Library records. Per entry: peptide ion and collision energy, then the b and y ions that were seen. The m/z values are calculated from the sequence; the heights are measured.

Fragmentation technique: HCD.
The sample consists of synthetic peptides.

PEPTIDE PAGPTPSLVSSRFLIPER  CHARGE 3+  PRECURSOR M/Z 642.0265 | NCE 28
<peaks>
(914.010 0.419) y17++
(878.491 1.000) y16++
(849.981 0.274) y15++
(801.454 0.083) y14++
(762.433 0.011) b15++
(750.930 0.472) y13++
(702.404 0.014) y12++
(602.346 0.015) y10++
(552.812 0.009) y9++
(514.298 0.011) y4
(424.219 0.032) b5
(401.214 0.010) y3
(304.162 0.059) y2
(226.119 0.139) b3
(175.119 0.095) y1
(169.097 0.231) b2
</peaks>

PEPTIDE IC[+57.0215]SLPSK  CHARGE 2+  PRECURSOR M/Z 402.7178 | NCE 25
<peaks>
(691.344 1.000) y6
(531.314 0.631) y5
(474.238 0.009) b4
(444.282 0.076) y4
(361.154 0.063) b3
(346.176 0.117) y6++
(331.198 0.632) y3
(274.122 0.220) b2
(234.145 0.047) y2
(147.113 0.062) y1
</peaks>

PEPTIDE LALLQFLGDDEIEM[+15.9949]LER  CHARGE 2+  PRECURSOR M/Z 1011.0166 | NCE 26
<peaks>
(1610.737 0.209) y13
(1482.678 0.428) y12
(1335.610 0.521) y11
(1222.526 1.000) y10
(1215.626 0.070) b11
(1165.504 0.148) y9
(1050.477 0.133) y8
(935.450 0.071) y7
(918.956 0.073) y15++
(862.414 0.062) y14++
(805.872 0.091) y13++
(799.508 0.204) b7
(693.324 0.184) y5
(686.424 0.452) b6
(564.281 0.117) y4
(539.355 0.260) b5
(417.246 0.082) y3
(411.297 0.237) b4
(304.162 0.106) y2
(298.213 0.687) b3
(185.128 0.193) b2
(175.119 0.141) y1
</peaks>

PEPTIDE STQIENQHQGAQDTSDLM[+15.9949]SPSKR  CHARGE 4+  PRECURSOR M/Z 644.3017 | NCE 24
<peaks>
(1072.985 0.011) y19++
(1036.509 0.015) y9
(1008.464 0.012) y18++
(951.442 0.009) y17++
(949.477 0.008) y8
(887.413 0.033) y16++
(870.875 0.008) b16++
(834.450 0.012) y7
(829.722 0.013) y22+++
(818.883 0.036) y15++
(801.374 0.012) b7
(796.040 0.604) y21+++
(754.854 0.101) y14++
(753.354 1.000) y20+++
(726.343 0.021) y13++
(721.366 0.032) y6
(719.321 0.029) b13++
(715.659 0.740) y19+++
(690.825 0.062) y12++
(673.315 0.154) b6
(672.645 0.254) y18+++
(634.630 0.029) y17+++
(626.796 0.069) y11++
(597.779 0.233) b11++
(591.944 0.074) y16+++
(574.331 0.041) y5
(569.282 0.065) y10++
(562.260 0.005) b10++
(559.272 0.031) b5
(546.258 0.018) y15+++
(533.749 0.008) b9++
(518.758 0.023) y9++
(487.299 0.023) y4
(484.565 0.005) y13+++
(475.242 0.016) y8++
(469.720 0.006) b8++
(460.886 0.016) y12+++
(430.230 0.082) b4
(417.729 0.079) y7++
(361.187 0.011) y6++
(317.146 0.153) b3
(287.669 0.012) y5++
(244.153 0.004) y4++
(189.087 0.266) b2
(175.119 0.014) y1
</peaks>